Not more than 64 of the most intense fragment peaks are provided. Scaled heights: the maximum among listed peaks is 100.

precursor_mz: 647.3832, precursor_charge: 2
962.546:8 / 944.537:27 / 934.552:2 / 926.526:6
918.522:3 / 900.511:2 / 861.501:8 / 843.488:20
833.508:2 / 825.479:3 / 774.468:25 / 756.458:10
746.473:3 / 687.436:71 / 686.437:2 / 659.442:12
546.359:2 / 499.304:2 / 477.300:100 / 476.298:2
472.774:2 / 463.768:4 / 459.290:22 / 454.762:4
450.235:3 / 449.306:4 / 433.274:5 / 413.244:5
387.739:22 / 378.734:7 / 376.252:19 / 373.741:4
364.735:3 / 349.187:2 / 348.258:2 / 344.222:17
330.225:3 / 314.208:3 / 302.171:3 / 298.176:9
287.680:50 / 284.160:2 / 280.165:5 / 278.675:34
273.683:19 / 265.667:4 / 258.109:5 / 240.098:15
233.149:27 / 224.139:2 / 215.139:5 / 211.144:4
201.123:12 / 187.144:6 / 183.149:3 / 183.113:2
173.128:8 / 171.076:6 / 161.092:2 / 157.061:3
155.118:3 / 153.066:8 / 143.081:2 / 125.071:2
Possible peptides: {"[TMTpro]-ATPLSSTVTL": 0.99}
Mods: a TMTpro tag on the N-terminus
Molecular formula: C51[13C]7H101N11[15N]2O19
Calculated monoisotopic mass: 1292.7512 Da
Precursor error: +0.5 ppm
Source protein: Proliferating cell nuclear antigen (PCNA, P12004)
Residues: 218-227
Taxon: Homo sapiens
Order taken from the database: P3-L4, T9-L10
Peaks accounted for: [(173.13, "int LS-CO"), (183.11, "int LS-H2O"), (183.15, "int PL-CO"), (201.12, "int LS"), (211.14, "int PL"), (215.14, "y2-H2O"), (233.15, "y2"), (280.17, "int PLS-H2O"), (284.16, "int TVT-H2O"), (298.18, "int PLS"), (302.17, "int TVT"), (314.21, "y3-H2O"), (348.26, "a1"), (376.25, "b1"), (449.31, "a2"), (459.29, "b2-H2O"), (477.30, "b2"), (546.36, "a3"), (659.44, "a4"), (687.44, "b4"), (746.47, "a5"), (756.46, "b5-H2O"), (774.47, "b5"), (833.51, "a6"), (843.49, "b6-H2O"), (861.50, "b6"), (900.51, "y9-H2O"), (918.52, "y9"), (934.55, "a7"), (944.54, "b7-H2O"), (962.55, "b7")]

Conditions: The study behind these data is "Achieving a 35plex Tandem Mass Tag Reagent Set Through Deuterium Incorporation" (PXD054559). Sample origin: Homo sapiens. Recorded for this sample: material: cells. Proteins were subjected to digestion with trypsin. The method of fragmentation was HCD.